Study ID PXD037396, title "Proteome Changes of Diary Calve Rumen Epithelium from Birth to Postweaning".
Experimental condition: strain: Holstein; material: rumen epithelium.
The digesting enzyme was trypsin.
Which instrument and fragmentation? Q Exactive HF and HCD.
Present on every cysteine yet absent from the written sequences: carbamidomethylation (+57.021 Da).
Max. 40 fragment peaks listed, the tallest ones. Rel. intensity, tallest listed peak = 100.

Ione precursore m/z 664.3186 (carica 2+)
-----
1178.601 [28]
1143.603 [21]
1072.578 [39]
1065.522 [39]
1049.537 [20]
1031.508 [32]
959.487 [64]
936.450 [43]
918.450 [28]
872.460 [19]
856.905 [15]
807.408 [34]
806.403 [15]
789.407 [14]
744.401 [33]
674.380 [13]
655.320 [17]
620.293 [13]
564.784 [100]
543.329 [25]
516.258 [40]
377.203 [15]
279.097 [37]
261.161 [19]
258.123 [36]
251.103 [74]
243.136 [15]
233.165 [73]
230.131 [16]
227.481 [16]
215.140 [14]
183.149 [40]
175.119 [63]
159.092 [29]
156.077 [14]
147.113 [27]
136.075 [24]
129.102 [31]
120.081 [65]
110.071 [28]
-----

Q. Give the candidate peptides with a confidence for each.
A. DYIESTLETEK
Posterior probability: 99%

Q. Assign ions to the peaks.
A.
  251.103 a(2)
  936.450 y(8)
  279.097 b(2)
  807.408 y(7)
  129.102 y(1)-H2O
  147.113 y(1)
  136.075 imm Y
  1049.537 y(9)
  377.203 y(3)

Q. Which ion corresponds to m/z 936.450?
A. At m/z 936.450 the ion is y(8), which denotes the last 8 residues (ESTLETEK), charge 1+.

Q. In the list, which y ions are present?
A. y1, y3, y7, y8 and y9.

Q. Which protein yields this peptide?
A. non-specific serine/threonine protein kinase (TP53RK, A0AAA9TU86), residues 124 to 134.